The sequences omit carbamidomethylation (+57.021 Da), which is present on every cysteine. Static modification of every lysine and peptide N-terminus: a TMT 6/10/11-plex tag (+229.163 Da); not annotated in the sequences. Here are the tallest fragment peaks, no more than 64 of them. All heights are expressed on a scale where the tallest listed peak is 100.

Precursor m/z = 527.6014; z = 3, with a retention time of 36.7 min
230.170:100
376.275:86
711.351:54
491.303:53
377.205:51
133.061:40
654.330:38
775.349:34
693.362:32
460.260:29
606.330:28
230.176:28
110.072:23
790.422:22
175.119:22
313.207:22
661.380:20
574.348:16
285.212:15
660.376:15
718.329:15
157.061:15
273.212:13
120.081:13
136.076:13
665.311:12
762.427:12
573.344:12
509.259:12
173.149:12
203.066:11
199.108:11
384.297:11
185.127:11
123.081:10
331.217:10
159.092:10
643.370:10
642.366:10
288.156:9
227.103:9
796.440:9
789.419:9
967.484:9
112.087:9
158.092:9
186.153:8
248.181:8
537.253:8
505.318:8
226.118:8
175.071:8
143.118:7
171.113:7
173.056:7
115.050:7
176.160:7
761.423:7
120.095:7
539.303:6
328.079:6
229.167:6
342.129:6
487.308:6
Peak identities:
376.275 y1
491.303 y2
606.330 y3
693.362 y4
377.205 b1
718.329 b4
775.349 b5
789.419 y5-NH3
539.303 b3-CH4SO
654.330 b4-CH4SO
711.351 b5-CH4SO
342.129 int. PED
230.170 tag ion
Sequence: M(ox)PEDGLSDDK
ID confidence: firm
Also possible: none
Error: +1.2 ppm
Backbone bonds with an ion: 7 of 9
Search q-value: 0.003
Source protein: Caldesmon (CALD1, Q05682)
Protein positions: 622-631
Precursor neutral mass: 1579.782 Da
Order not fixed by the main ion series: P2-D4

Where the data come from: The sample was prepared from Homo sapiens. Recorded for this sample: run type: fraction series; material: cells; fraction: 1. The protease here was trypsin. Recorded with HCD fragmentation (instrument: Q Exactive HF).